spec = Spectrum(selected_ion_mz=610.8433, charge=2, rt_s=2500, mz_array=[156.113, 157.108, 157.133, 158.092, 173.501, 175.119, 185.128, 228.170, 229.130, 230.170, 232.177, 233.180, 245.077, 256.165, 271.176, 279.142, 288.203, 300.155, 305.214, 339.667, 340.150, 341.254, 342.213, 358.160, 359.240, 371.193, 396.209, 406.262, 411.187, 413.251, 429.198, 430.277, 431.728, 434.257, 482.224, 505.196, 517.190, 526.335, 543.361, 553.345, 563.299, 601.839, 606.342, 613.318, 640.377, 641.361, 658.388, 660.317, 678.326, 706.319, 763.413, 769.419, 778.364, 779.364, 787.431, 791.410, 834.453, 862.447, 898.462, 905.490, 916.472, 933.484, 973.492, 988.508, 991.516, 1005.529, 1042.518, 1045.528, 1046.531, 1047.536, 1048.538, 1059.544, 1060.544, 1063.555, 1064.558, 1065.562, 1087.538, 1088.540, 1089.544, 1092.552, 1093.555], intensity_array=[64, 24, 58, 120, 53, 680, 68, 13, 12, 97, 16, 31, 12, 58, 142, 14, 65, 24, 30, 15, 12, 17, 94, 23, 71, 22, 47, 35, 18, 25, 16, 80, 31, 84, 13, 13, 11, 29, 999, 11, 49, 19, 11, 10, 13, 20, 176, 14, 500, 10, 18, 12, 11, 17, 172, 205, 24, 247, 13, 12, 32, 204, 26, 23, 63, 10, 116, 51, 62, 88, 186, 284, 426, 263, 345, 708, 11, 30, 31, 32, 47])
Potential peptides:
#1 (tmtpro)-EEDLAALR [0.99]
Theoretical neutral mass: 1219.6733 Da; Precursor mass error: -1.0 ppm; Explained intensity: 57%; Bond coverage: 7 of 7; Source protein: Dynamin-like GTPase OPA1, mitochondrial (Opa1, Q2TA68); Order taken from the database: none
Annotation:
ion	m/z
y1-H2O	157.11
int LA-CO	157.13
y1-NH3	158.09
y1	175.12
int LA	185.13
int ED	245.08
int LAA	256.17
y2-NH3	271.18
y2	288.20
int DLA	300.16
tag ion	305.21
int EDL-H2O	340.15
y3-NH3	342.21
int EDL	358.16
y3	359.24
int DLAA	371.19
a1	406.26
y4-NH3	413.25
int EDLA	429.20
y4	430.28
b1	434.26
y5-NH3	526.34
y5	543.36
b2	563.30
p-H2O^2	601.84
y6-H2O	640.38
y6-NH3	641.36
y6	658.39
b3-H2O	660.32
b3	678.33
a4	763.41
y7-H2O	769.42
y7	787.43
b4	791.41
a5	834.45
b5	862.45
a6	905.49
b6	933.48

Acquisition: Sample origin: Rattus norvegicus. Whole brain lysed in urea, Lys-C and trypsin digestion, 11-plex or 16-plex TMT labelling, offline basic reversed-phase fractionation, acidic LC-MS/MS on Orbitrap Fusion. The sample: material: whole brain. Protease: trypsin. These are HCD spectra acquired on Orbitrap Fusion.